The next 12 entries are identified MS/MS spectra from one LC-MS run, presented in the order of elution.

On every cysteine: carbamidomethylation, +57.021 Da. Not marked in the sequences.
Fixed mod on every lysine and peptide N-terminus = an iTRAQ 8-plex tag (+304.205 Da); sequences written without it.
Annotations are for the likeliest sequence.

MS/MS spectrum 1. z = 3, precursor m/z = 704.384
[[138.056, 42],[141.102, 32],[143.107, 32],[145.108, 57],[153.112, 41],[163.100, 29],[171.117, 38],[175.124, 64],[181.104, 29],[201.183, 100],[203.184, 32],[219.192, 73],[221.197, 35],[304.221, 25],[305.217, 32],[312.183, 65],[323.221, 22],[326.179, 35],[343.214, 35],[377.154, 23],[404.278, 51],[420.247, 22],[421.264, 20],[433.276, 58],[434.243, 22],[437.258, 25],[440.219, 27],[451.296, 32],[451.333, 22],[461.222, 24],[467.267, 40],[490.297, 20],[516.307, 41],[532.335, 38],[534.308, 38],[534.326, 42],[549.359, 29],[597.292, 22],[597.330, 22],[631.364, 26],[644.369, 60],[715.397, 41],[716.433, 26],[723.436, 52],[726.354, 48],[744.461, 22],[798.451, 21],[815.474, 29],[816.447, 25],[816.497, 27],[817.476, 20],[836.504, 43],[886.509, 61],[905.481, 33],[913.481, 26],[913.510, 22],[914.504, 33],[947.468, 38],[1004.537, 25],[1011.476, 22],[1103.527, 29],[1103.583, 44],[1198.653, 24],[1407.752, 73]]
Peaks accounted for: y3 at 343.214, y6 at 644.369, y7 at 715.397, y8 at 816.447, y9 at 913.510, b1 at 433.276, b2 at 534.326, b3 at 631.364, b4 at 744.461, b9 at 1198.653, y3-NH3 at 326.179, b2-H2O at 516.307, b5-NH3 at 798.451
Proposed sequence: QTPLAAPTNPTASTIPAR
Probability: 99%

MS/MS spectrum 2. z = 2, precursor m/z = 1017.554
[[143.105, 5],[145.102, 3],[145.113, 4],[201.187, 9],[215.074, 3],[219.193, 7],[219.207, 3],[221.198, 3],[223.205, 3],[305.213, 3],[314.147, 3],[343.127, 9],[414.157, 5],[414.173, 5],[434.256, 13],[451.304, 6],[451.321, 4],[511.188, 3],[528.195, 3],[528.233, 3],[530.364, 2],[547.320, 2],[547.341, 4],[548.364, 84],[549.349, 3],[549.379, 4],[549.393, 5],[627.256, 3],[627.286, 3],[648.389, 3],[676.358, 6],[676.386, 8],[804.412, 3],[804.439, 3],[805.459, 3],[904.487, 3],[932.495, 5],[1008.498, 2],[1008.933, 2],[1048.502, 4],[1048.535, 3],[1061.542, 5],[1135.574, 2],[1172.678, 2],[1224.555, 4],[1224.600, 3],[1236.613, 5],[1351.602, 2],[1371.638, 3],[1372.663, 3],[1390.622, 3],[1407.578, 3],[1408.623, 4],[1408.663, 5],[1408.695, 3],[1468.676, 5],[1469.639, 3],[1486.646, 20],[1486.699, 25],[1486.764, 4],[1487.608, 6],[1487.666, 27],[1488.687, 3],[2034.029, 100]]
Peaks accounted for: y1 at 451.321, y2 at 548.364, b1 at 434.256, b2 at 547.341, b3 at 676.386, b4 at 804.439, b5 at 932.495, b6 at 1061.542, b7 at 1224.600, b9 at 1486.699, y2-H2O at 530.364, b9-H2O at 1468.676, a3 at 648.389, whole tag at 305.213
Proposed sequence: ELEQQEYFDPK
Probability: 99%

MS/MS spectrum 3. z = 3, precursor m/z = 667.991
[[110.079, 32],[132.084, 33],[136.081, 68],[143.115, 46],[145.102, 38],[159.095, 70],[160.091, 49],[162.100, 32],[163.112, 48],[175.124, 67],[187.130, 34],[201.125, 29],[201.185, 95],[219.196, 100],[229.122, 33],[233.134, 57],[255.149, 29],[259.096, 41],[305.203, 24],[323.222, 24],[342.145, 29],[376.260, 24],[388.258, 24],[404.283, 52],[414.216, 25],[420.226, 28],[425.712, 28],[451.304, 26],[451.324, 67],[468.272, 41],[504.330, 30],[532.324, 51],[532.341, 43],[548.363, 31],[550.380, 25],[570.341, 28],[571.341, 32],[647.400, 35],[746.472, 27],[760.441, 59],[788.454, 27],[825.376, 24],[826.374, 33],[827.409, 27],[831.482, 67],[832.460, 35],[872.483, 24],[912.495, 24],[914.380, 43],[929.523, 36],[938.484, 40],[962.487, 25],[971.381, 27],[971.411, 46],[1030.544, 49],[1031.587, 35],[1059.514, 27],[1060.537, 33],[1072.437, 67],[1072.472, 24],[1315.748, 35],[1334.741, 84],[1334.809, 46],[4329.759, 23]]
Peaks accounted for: y8 at 914.380, y9 at 971.411, y10 at 1072.472, b2 at 532.341, b4 at 760.441, b5 at 831.482, b7 at 1031.587
Proposed sequence: NIIDAVTGGGDMQNHR
Probability: 90%

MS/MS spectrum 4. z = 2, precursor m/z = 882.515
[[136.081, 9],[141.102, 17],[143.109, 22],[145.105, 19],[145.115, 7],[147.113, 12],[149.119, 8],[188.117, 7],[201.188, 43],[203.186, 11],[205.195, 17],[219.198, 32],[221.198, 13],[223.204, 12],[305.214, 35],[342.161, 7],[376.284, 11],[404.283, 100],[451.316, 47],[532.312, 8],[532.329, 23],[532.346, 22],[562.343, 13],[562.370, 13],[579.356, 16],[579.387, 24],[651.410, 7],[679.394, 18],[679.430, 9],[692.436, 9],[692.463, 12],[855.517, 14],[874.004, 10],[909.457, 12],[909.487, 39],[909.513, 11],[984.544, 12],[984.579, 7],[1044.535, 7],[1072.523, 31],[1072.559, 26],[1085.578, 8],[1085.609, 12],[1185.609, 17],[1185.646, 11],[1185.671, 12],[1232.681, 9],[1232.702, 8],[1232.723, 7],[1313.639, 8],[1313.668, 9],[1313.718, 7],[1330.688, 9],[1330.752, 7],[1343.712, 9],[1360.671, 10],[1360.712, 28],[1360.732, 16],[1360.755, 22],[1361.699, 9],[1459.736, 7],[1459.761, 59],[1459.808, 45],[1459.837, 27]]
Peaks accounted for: y1 at 451.316, y2 at 579.387, y3 at 692.463, y4 at 855.517, y5 at 984.579, y6 at 1085.609, y7 at 1232.681, y8 at 1360.732, b1 at 404.283, b2 at 532.346, b5 at 909.487, b6 at 1072.559, b7 at 1185.646, b8 at 1313.718, y2-NH3 at 562.343, y8-NH3 at 1343.712, a1 at 376.284, a3 at 651.410, precursor-NH3^2 at 874.004, whole tag at 305.214
Proposed sequence: VQFTEYIQK
Probability: 99%

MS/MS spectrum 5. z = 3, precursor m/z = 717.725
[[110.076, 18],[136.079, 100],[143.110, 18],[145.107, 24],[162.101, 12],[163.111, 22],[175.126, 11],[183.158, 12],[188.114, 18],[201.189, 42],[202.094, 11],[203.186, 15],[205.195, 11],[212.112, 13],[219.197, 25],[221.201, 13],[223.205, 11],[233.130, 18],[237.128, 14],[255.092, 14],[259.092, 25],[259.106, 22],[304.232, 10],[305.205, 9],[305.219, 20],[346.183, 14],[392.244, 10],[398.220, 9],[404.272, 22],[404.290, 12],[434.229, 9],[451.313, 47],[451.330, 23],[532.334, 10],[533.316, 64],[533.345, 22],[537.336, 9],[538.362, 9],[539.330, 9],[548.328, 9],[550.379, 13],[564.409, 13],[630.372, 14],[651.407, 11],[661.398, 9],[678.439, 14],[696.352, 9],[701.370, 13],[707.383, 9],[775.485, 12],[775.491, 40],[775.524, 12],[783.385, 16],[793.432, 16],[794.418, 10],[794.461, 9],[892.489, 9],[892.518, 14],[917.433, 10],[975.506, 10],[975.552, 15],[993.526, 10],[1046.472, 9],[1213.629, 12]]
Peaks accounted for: y1 at 451.313, y3 at 678.439, y4 at 775.491, b1 at 404.272, b2 at 533.316, b3 at 630.372, b4 at 793.432, b8 at 1213.629
Proposed sequence: VEPYVTYGYPNLK
Probability: 99%

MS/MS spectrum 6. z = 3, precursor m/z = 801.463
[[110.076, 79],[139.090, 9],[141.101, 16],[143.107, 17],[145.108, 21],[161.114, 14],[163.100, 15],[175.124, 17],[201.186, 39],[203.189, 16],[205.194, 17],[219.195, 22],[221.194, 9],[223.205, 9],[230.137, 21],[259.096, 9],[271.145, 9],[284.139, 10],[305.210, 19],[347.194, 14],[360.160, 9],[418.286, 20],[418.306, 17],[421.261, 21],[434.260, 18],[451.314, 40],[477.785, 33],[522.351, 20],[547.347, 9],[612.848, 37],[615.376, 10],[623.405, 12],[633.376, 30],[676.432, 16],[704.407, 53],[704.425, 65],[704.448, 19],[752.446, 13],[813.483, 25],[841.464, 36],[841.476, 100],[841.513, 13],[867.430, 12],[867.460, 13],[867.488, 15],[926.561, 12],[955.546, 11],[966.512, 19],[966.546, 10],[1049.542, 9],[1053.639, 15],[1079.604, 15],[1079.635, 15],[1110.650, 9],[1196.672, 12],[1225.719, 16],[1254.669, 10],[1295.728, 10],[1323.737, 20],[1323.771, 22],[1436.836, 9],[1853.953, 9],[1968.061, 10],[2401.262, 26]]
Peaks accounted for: y1 at 451.314, y2 at 522.351, y3 at 623.405, y4 at 752.446, y5 at 867.460, y6 at 966.546, y7 at 1079.635, b1 at 418.286, b4 at 633.376, b5 at 704.425, b6 at 841.476, b7^2 at 477.785, b8 at 1053.639, b9 at 1110.650, b10^2 at 612.848, b11 at 1323.771, b12 at 1436.836, y13-NH3^2 at 841.464, y17-NH3 at 1968.061, b4-H2O at 615.376, a6 at 813.483, whole tag at 305.210
Proposed sequence: LASGAHIVGNVIVDETAK
Probability: 99%

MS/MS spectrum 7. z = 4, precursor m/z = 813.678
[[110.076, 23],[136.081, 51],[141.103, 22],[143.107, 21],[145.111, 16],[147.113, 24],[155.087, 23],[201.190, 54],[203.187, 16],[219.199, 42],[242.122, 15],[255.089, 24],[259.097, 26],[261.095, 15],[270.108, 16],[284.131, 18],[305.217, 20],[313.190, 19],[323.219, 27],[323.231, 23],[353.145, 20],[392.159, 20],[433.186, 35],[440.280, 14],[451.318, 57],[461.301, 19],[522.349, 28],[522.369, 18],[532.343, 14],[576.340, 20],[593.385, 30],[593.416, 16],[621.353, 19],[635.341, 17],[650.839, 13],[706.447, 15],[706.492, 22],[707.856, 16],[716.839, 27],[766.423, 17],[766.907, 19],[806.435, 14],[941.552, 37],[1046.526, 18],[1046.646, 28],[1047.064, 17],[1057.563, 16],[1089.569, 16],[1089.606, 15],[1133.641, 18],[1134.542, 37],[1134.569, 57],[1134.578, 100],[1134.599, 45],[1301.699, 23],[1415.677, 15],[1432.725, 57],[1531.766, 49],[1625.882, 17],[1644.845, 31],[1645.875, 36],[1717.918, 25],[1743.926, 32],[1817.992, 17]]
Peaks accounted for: y1 at 451.318, y2 at 522.349, y3 at 593.385, y8 at 1046.646, b8 at 1134.578, b11 at 1432.725, b12 at 1531.766, b13 at 1644.845, b14 at 1743.926, b10-H2O^2 at 650.839, b11-NH3 at 1415.677, b11-H2O^2 at 707.856
Proposed sequence: RFEGGPADPSNVLVFEDAPSGVLAAK
Probability: 90%

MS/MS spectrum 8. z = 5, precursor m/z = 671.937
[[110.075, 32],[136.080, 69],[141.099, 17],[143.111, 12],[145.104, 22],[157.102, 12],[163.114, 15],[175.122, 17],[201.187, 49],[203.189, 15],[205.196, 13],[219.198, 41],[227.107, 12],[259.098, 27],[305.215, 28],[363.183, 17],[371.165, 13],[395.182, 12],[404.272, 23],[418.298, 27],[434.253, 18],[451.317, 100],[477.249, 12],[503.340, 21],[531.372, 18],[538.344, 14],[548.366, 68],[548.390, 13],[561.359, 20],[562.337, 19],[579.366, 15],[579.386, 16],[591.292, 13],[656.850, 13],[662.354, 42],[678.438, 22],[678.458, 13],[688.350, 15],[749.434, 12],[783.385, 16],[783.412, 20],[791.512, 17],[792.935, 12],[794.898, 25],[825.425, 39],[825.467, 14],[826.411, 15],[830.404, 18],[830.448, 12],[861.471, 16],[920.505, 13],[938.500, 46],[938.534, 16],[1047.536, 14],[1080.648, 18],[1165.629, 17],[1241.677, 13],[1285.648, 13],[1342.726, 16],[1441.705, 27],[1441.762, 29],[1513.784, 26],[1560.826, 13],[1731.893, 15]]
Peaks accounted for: y1 at 451.317, y2 at 579.386, y3 at 678.438, b2 at 503.340, b5 at 861.471, b9 at 1241.677, b10^2 at 656.850, b11 at 1441.762, b12^2 at 794.898
Proposed sequence: VVGWDVSHGAEFAPSADDGYTVIVQK
Probability: 90%

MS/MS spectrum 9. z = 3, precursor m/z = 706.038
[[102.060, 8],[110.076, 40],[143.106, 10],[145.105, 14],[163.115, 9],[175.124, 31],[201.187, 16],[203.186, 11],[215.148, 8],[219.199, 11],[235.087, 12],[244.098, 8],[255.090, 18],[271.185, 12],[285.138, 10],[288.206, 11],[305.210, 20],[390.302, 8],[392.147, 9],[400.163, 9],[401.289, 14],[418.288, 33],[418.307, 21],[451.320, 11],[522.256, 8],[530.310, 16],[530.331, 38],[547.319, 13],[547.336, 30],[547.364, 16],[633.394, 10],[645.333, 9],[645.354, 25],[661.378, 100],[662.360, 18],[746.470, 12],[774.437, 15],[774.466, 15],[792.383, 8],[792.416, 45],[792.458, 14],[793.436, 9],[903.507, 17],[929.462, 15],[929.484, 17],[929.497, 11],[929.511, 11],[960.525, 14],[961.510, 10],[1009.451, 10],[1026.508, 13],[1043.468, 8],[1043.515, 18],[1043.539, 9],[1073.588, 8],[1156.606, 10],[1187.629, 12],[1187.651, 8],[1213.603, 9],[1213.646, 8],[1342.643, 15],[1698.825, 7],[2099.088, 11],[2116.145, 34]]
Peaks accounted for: y2 at 288.206, y3 at 401.289, y4 at 530.331, y5 at 645.354, y6 at 792.416, y7 at 929.484, y8 at 1043.515, y9 at 1156.606, y10 at 1213.646, y14 at 1698.825, b2 at 547.336, b3 at 661.378, b4 at 774.466, b5 at 903.507, b6 at 960.525, b8 at 1187.651, y8-NH3 at 1026.508, a1 at 390.302, a3 at 633.394, a4 at 746.470, FDE internal at 392.147, HFD internal at 400.163, whole tag at 305.210
Proposed sequence: IENIEGLNHFDEILR
Probability: 99%

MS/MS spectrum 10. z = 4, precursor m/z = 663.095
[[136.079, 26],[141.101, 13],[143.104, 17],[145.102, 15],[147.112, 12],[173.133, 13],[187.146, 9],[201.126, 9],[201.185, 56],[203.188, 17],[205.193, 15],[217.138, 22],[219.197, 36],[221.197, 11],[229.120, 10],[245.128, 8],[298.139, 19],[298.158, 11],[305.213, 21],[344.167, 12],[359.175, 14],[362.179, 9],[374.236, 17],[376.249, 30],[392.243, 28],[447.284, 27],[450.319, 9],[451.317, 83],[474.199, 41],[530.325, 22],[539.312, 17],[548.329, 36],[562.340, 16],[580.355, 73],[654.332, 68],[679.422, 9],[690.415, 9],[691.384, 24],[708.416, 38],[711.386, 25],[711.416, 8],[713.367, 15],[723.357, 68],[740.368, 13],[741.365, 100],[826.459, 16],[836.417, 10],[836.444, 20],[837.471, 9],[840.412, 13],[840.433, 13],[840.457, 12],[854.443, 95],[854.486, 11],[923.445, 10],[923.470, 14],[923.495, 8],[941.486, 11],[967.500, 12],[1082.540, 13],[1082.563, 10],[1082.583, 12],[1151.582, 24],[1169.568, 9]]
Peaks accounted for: y1 at 451.317, y2 at 580.355, y3 at 679.422, b1 at 376.249, b2 at 447.284, b3 at 548.329, b4 at 711.386, b5 at 840.433, b6 at 941.486, y2-H2O at 562.340, b3-H2O at 530.325, b6-H2O at 923.470
Proposed sequence: AATYETLTAPFNDLSAVEK
Probability: 99%
Likely also present: SFDSLLDSLQEK/3 at m/z 664.02, with b2 at 539.312, b3 at 654.332, y3 at 708.416, b4 at 741.365, b5 at 854.443, b7 at 1082.563

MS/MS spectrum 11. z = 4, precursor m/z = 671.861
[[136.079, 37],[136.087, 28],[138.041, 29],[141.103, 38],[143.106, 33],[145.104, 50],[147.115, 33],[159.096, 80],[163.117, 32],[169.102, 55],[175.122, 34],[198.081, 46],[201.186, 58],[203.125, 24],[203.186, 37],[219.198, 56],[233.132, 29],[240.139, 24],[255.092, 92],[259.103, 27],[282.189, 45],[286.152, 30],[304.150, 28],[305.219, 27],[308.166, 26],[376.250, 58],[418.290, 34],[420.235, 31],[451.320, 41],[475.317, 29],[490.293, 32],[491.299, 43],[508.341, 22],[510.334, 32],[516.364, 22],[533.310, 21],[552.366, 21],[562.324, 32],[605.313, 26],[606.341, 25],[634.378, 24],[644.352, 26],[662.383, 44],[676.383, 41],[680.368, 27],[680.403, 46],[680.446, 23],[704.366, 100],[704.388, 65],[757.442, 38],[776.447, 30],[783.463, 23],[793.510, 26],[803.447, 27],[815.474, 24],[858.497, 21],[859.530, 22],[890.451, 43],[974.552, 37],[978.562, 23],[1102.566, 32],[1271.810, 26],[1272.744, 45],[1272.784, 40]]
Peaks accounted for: y1 at 451.320, y2 at 552.366, y6 at 978.562, b1 at 376.250, b3 at 605.313, b4 at 704.388, b5 at 890.451
Proposed sequence: ADNVWLAAEGVYLPVTETK
Probability: 90%

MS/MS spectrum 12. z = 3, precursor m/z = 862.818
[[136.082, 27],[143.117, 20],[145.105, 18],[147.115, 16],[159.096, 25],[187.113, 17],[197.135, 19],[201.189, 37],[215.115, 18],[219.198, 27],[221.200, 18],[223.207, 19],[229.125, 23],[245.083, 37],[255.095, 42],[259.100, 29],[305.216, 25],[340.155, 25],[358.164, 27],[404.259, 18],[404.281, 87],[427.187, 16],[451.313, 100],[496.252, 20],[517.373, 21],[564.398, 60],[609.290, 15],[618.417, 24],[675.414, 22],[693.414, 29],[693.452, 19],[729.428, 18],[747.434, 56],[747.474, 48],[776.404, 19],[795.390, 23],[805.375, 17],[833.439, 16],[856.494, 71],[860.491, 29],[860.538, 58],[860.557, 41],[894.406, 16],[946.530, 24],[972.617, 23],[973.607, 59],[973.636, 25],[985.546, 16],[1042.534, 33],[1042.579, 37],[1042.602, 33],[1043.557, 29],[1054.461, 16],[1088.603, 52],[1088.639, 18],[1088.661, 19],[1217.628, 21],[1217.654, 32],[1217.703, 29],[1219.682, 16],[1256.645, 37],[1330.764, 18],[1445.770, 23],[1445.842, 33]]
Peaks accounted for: y1 at 451.313, y2 at 564.398, y3 at 693.452, y4 at 856.494, y5 at 985.546, y6 at 1042.579, y8 at 1256.645, b1 at 404.281, b2 at 517.373, b3 at 618.417, b5 at 860.538, b6 at 973.636, b7 at 1088.661, b8 at 1217.703, b9 at 1330.764, LDE internal at 358.164
Proposed sequence: VLTELLDELDVGEYEIK
Probability: 99%

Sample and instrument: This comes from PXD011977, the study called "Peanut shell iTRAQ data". The specimen is from Arachis hypogaea. Experimental condition: run type: fraction series; material: shell; extract: high-pH reversed-phase peptide fraction; itraq channels: mixed treatment conditions. Proteins were proteolysed with trypsin. The instrument was TripleTOF 5600.